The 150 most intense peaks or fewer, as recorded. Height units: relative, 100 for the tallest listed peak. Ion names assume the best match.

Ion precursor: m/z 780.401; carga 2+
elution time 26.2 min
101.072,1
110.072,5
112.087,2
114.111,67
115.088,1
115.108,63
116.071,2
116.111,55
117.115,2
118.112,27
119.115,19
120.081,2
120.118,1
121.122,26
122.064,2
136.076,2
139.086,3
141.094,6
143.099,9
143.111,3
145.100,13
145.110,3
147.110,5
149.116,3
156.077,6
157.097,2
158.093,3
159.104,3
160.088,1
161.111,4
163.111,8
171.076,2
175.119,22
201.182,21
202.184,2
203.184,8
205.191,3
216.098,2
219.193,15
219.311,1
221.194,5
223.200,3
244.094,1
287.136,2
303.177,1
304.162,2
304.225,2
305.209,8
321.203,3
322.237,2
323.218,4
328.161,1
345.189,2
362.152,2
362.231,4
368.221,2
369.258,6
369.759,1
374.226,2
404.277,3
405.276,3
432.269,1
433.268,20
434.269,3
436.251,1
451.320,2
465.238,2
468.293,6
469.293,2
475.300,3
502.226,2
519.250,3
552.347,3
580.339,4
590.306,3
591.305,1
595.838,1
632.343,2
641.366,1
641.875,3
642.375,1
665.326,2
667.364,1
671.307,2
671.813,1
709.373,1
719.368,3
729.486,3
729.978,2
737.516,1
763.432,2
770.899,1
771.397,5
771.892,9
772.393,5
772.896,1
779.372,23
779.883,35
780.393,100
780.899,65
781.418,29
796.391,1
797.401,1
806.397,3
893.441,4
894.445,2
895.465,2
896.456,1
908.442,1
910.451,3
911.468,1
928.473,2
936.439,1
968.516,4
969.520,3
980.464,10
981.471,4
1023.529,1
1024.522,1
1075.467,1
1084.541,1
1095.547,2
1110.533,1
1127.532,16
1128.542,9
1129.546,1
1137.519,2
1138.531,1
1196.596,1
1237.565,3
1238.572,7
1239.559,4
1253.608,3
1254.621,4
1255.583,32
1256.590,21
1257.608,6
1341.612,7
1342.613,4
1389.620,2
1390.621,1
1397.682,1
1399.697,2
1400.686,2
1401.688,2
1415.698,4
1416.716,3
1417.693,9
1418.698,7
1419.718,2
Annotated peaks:
175.119	y1 +R
304.162	y2 +E
519.250	y4 +SQ
632.343	y5 +I
719.368	y6 +S
806.397	y7 +S
893.441	y8 +S
980.464	y9 +S
1127.532	y10 +F
433.268	b1 +[+304.2054]-Q
580.339	b2 +F
667.364	b3 +S
928.473	b6 +SSS
158.093	y1-NH3
287.136	y2-NH3
502.226	y4-NH3
910.451	b6-H2O
1023.529	b7-H2O
552.347	a2
771.397	prec-H2O++
771.892	prec-NH3++
101.072	immonium Q
112.087	immonium R-NH3
114.111	reporter ion
115.108	reporter ion
116.111	reporter ion
117.115	reporter ion
118.112	reporter ion
119.115	reporter ion
120.118	reporter ion
121.122	reporter ion
434.269	b1 isotope
772.393	prec-NH3++ isotope
772.896	prec-NH3++ 2nd isotope
894.445	y8 isotope
981.471	y9 isotope
1128.542	y10 isotope
1129.546	y10 2nd isotope
Call: [+304.2054]-QFSSSSISQER 99%
Mods: an iTRAQ 8-plex tag on the N-terminus; Chemical formula: C58[13C]7H106N19[15N]O24; Theoretical neutral mass: 1558.7894 Da; Cleavages seen: 9 of 10; Species: Penaeus vannamei; Observed mass: 1558.787 Da; Residues whose order the peaks leave open: S8-Q9
Further peaks fit a co-eluting peptide: [+304.2054]-C[+57.0215]AEVSGVNYTR/2 at m/z 780.39, with b3 665.326, y7 796.391, y8 895.465, b6 908.442, y10 1095.547

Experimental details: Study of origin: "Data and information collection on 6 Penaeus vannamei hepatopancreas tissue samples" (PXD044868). Sample origin: Penaeus vannamei. Proteolysis was carried out with trypsin. MS instrument: Q Exactive HF.